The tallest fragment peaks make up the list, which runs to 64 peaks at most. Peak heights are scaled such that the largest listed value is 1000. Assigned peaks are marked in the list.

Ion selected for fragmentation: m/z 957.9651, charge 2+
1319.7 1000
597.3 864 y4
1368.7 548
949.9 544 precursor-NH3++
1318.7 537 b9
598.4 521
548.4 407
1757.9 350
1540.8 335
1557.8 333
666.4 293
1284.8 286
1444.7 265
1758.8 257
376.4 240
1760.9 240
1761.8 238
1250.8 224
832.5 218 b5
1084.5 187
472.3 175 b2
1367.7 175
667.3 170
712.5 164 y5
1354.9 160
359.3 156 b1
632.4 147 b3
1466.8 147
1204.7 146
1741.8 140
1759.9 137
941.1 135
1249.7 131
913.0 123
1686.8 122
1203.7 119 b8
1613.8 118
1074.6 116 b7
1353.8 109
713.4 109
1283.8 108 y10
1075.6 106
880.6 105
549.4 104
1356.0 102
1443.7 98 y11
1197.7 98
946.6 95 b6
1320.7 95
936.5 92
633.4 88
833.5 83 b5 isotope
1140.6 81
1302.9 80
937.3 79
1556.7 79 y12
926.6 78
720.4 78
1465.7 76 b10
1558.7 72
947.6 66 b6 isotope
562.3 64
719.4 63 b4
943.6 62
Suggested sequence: [TMT6plex]-ELC[Carbamidomethyl]SLNQEDFFQR (99%)
Formula: C80[13C]4H128N21[15N]O27S | Monoisotopic mass: 1913.9145 Da | Error: +0.6 ppm | Bonds covered: 10 of 12 | Source protein: GA-binding protein alpha chain (GABPA, Q06546) | Protein's organism: Homo sapiens | Neutral mass: 1913.916 Da | Residues whose order the peaks leave open: F11-R13

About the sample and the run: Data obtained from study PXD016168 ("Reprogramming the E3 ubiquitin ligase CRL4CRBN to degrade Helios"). The sample analysed here came from Homo sapiens. Digestion protease: trypsin. Instrument used: Orbitrap Fusion Lumos. Fragmentation used: CID. Fragment masses are of low resolution, good to about 0.5 m/z.